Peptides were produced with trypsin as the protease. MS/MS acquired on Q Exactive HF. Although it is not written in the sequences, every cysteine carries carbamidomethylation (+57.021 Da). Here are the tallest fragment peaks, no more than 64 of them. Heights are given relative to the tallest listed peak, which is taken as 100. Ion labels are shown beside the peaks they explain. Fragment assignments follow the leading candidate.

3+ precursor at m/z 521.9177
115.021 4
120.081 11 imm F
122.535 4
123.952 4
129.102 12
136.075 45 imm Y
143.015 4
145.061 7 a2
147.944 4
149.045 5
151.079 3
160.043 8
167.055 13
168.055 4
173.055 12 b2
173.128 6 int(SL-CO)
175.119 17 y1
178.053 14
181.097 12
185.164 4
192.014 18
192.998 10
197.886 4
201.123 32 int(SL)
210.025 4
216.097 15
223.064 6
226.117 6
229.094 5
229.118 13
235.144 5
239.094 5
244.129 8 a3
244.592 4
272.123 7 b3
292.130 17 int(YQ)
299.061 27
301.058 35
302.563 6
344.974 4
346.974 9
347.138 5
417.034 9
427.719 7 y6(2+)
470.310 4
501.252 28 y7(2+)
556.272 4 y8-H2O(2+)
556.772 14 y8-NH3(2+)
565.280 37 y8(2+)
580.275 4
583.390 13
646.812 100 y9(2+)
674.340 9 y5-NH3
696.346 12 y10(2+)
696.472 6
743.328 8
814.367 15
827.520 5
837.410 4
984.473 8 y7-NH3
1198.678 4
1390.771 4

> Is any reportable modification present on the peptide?
No modification to report.

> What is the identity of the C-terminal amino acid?
Arginine, i.e. R.

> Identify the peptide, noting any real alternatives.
{"DGVYQFYSLCRR": "99%"}